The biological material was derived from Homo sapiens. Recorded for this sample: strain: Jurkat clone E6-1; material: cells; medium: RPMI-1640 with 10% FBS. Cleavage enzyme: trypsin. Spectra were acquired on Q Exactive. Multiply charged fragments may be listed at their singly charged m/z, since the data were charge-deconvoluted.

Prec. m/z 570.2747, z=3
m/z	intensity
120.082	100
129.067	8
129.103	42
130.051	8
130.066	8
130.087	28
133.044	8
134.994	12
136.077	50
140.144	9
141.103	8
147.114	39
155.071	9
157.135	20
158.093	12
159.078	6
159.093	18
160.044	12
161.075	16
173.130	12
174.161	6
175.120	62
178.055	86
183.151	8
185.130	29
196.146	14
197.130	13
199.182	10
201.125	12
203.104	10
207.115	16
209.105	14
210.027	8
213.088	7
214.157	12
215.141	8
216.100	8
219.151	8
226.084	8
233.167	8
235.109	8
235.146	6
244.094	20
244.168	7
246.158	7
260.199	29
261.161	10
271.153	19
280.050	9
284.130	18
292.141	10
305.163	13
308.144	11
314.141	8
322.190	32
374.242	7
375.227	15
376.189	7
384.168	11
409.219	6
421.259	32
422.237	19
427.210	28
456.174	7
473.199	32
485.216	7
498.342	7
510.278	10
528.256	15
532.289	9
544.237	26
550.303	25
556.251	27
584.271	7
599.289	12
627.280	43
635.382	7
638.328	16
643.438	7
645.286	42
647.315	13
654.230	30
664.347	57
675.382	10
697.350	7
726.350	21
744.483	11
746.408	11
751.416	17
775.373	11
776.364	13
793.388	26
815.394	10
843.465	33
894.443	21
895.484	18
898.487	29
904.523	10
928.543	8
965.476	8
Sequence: (+57.02)-MFHATVATENEVFR - more likely than not; MFH(+57.02)ATVATENEVFR - less likely
The fragments leave the site open.
Ions assigned (top candidate): imm F (120.082), y1 (175.120), y5 (664.347), b5-H2O (627.280), b5 (645.286), y3 (421.259), y2 (322.190), b3 (473.199), y6 (793.388), b4 (544.237), y4 (550.303), y7 (894.443), b6-H2O (726.350), a1 (161.075), y6-NH3 (776.364), y2-NH3 (305.163), y5-NH3 (647.315), y1-NH3 (158.093), y6-H2O (775.373), a2 (308.144), b7 (815.394), y4-H2O (532.289), b5-H2O 2+ (314.141), y8 (965.476), EVF internal (376.189)